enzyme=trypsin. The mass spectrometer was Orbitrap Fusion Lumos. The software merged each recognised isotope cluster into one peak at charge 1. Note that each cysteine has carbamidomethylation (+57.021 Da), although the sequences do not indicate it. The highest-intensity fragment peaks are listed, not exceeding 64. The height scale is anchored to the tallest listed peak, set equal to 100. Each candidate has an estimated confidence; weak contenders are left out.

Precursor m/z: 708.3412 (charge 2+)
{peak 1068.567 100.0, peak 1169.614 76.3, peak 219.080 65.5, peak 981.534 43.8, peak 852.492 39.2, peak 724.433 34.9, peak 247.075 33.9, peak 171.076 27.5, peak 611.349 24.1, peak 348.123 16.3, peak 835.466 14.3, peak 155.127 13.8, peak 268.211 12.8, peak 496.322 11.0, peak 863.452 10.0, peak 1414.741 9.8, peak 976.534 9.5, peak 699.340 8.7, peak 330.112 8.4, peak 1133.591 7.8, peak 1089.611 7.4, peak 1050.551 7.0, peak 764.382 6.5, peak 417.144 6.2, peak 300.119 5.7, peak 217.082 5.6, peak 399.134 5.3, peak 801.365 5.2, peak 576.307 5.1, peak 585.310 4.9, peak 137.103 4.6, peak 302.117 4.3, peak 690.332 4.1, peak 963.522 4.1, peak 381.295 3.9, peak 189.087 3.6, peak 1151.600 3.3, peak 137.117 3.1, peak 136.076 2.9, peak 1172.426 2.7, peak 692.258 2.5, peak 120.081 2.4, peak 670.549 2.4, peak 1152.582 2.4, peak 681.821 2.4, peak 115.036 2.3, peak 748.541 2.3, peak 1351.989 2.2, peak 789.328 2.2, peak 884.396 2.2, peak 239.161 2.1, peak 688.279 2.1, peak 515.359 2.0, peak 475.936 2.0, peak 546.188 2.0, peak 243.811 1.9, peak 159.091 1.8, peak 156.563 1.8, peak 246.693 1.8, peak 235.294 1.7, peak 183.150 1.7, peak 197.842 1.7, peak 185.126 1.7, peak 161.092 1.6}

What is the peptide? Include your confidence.
1) DMTSEQLDDILK(+8) (prob. 99%)

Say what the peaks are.
y1 (155.127), y2 (268.211), y3 (381.295), y4 (496.322), y5 (611.349), y6 (724.433), y7 (852.492), y8 (981.534), y9 (1068.567), y10 (1169.614), y10^2 (585.310), b2 (247.075), b3 (348.123), b6 (692.258), y1-H2O (137.117), y7-NH3 (835.466), y8-H2O (963.522), y9-H2O (1050.551), y10-H2O (1151.600), y10-NH3 (1152.582), y10-H2O^2 (576.307), b3-H2O (330.112), b4-H2O (417.144), b5-H2O (546.188), a2 (219.080), precursor-H2O^2 (699.340), int TS-CO (161.092), int TS-H2O (171.076), int TS (189.087), int SE (217.082)

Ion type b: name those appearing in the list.
b2, b3 and b6.

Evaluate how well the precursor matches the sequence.
Theory gives m/z 708.3443; the error is then -4.4 ppm.

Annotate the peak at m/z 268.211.
At m/z 268.211 the ion is y2, which denotes the last 2 residues (LK), charge 1+.